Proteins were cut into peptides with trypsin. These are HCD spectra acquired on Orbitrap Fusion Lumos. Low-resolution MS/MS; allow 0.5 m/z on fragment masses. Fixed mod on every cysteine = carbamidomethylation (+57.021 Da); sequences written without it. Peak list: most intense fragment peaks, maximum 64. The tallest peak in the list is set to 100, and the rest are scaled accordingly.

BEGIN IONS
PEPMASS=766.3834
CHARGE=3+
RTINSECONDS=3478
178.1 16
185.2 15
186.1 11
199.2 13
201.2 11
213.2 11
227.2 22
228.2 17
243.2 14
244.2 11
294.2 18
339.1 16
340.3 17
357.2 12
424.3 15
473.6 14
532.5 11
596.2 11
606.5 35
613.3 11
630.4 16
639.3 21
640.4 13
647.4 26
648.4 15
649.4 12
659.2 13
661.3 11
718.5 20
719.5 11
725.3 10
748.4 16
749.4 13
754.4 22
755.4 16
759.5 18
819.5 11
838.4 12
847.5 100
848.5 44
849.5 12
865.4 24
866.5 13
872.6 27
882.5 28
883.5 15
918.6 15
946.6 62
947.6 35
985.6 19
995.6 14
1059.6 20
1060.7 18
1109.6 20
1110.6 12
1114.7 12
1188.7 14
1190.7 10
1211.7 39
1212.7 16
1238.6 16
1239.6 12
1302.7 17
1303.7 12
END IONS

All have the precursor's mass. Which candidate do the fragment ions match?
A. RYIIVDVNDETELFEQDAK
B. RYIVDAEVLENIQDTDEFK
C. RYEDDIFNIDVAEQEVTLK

RYIVDAEVLENIQDTDEFK (B). b and y ions matched: 2 for A, 17 for B and 1 for C.

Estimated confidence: 99%
Assignments: 294.2 = y2 | 639.3 = y5 | 754.4 = y6 | 882.5 = y7 | 995.6 = y8 | 1109.6 = y9 | 1238.6 = y10 | 532.5 = b4 | 647.4 = b5 | 718.5 = b6 | 847.5 = b7 | 424.3 = b7^2+ | 946.6 = b8 | 1059.6 = b9 | 1188.7 = b10 | 1302.7 = b11 | 865.4 = y7-NH3 | 630.4 = b5-NH3 | 819.5 = a7 | 918.6 = a8 | 719.5 = b6 isotope | 848.5 = b7 isotope | 866.5 = y7-NH3 isotope | 947.6 = b8 isotope | 1110.6 = y9 isotope | 1239.6 = y10 isotope | 1303.7 = b11 isotope